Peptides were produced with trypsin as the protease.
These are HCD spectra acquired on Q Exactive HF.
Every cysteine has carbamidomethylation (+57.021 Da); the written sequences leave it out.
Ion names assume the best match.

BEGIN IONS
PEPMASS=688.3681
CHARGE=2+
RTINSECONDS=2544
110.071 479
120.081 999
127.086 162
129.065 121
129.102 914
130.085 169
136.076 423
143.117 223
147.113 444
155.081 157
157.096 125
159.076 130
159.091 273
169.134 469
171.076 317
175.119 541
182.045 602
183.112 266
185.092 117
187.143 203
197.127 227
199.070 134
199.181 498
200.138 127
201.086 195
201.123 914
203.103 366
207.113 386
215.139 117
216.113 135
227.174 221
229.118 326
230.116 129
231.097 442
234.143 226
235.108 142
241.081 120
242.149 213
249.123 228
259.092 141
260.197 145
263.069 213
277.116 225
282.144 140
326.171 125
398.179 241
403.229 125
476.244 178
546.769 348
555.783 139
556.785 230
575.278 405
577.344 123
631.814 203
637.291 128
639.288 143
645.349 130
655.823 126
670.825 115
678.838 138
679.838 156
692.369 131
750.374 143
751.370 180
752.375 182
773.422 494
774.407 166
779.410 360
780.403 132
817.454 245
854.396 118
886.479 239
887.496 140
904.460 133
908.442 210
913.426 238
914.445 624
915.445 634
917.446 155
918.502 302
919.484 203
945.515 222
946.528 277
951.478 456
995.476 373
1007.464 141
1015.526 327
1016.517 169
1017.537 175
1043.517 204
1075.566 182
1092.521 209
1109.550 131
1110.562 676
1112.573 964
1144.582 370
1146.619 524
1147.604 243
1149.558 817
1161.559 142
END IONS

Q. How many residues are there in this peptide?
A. The peptide is 13 residues long.

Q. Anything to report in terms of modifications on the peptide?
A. None to report.

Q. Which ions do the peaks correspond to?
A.
120.081	immonium F
1112.573	b11-H2O
1149.558	y11
175.119	y1
199.181	a2
575.278	y11^2
995.476	y9
779.410	y7
546.769	y10^2
227.174	b2
908.442	y8
1092.521	y10
631.814	y12^2
679.838	precursor-NH3^2
692.369	y6
577.344	y5

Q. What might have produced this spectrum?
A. ILGPSESDAFLAR (confidence 99%)